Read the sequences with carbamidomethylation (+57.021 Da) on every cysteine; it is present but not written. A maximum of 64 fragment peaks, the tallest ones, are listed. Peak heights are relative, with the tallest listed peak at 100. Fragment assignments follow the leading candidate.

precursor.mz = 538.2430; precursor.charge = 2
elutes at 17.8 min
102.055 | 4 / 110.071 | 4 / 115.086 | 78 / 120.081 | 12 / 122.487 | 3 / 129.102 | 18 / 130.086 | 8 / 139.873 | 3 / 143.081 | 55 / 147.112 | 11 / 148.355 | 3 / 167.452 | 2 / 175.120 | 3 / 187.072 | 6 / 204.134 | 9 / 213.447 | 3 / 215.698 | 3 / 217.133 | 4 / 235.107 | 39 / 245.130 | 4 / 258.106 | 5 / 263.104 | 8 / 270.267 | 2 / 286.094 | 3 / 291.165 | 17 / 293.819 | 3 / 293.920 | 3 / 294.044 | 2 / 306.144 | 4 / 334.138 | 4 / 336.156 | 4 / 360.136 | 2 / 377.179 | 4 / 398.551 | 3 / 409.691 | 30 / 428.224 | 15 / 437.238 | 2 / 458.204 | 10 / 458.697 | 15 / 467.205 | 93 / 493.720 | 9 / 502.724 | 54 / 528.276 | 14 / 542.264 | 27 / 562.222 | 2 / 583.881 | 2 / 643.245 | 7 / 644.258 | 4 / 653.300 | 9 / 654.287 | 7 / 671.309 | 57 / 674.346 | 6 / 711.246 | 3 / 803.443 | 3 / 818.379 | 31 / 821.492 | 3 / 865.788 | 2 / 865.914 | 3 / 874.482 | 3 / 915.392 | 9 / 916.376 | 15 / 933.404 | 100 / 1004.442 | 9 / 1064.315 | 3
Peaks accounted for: 147.112 -> y1 +K, 204.134 -> y2 +G, 291.165 -> y3 +S, 428.224 -> y4 +H, 542.264 -> y5 +N, 671.309 -> y6 +E, 336.156 -> y6^2+, 818.379 -> y7 +F, 409.691 -> y7^2+, 933.404 -> y8 +N(deam), 467.205 -> y8^2+, 1004.442 -> y9 +A, 502.724 -> y9^2+, 143.081 -> b2 +AA, 258.106 -> b3 +N(deam), 129.102 -> y1-18, 130.086 -> y1-17, 653.300 -> y6-18, 654.287 -> y6-17, 915.392 -> y8-18, 916.376 -> y8-17, 458.204 -> y8-18^2+, 458.697 -> y8-17^2+, 493.720 -> y9-18^2+, 115.086 -> a2, 187.072 -> AN(deam) internal, 235.107 -> N(deam)F-28 internal, 263.104 -> N(deam)F internal, 334.138 -> AN(deam)F internal, 102.055 -> imm. E, 110.071 -> imm. H, 120.081 -> imm. F
What it could be:
  AAN(deam)FENHSGK: firm
Modifications: deamidation on N3
Theoretical neutral mass: 1074.4730 Da
Precursor mass error: -1.5 ppm
Share of listed intensity explained: 87%
Bond coverage: 9 of 9
Species: Homo sapiens
Precursor neutral mass: 1074.471 Da

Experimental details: This one is from Homo sapiens. Proteolysis was carried out with trypsin. Fragmentation was done with HCD.